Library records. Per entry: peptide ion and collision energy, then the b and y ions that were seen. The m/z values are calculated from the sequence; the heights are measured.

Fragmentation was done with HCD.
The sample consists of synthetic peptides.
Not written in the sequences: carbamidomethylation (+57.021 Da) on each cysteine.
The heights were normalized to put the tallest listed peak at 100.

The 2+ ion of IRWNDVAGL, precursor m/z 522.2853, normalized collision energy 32
685.342[100] [b5]; 189.123[55] [y2];
132.102[55] [y1]; 855.447[51] [b7];
784.410[45] [b6]; 912.469[38] [b8];
343.174[16] [b5++]; 260.160[9] [y3];
570.315[6] [b4]; 270.192[4] [b2];
930.479[3] [y8]

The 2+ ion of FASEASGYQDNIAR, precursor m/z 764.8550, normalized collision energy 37
1023.485[100] [y9]; 1094.522[71] [y10];
936.453[67] [y8]; 473.283[61] [y4];
219.113[56] [b2]; 1310.597[35] [y12];
716.369[35] [y6]; 175.119[25] [y1];
588.310[23] [y5]; 879.432[22] [y7];
246.156[17] [y2]; 1223.565[16] [y11];
306.145[15] [b3]; 359.240[6] [y3];
1381.634[5] [y13]; 435.187[4] [b4];
506.225[2] [b5]

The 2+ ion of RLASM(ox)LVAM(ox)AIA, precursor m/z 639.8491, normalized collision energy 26
503.265[100] [b9++]; 1076.559[65] [b10];
538.783[50] [b10++]; 429.747[33] [b8++];
787.449[33] [b7]; 858.487[27] [b8];
1005.522[16] [b9]; 394.228[10] [b7++];
203.139[9] [y2]; 688.381[8] [b6];
595.325[4] [b11++]; 492.249[3] [y5];
421.212[2] [y4]; 575.297[2] [b5];
341.230[2] [b3]; 274.176[1] [y3]

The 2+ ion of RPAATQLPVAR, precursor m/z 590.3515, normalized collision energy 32
1023.595[100] [y10]; 175.119[92] [y1];
738.426[59] [b7]; 1005.584[33] [b10];
512.301[22] [y10++]; 625.342[22] [b6];
934.547[21] [b9]; 369.716[16] [b7++];
442.277[14] [y4]; 855.505[14] [y8];
418.243[14] [b8++]; 926.542[13] [y9];
784.468[9] [y7]; 555.361[8] [y5];
683.420[7] [y6]; 246.156[6] [y2];
503.296[6] [b10++]; 313.174[5] [b6++];
254.161[4] [b2]; 467.777[4] [b9++];
396.235[4] [b4]; 497.283[3] [b5];
325.198[2] [b3]; 345.224[2] [y3]

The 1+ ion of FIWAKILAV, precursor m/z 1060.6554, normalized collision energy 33
759.455[100] [b6]; 447.239[78] [b3];
518.276[75] [b4]; 261.160[44] [b2];
646.371[29] [b5]; 872.539[26] [b7];
943.576[14] [b8]; 543.386[11] [y5]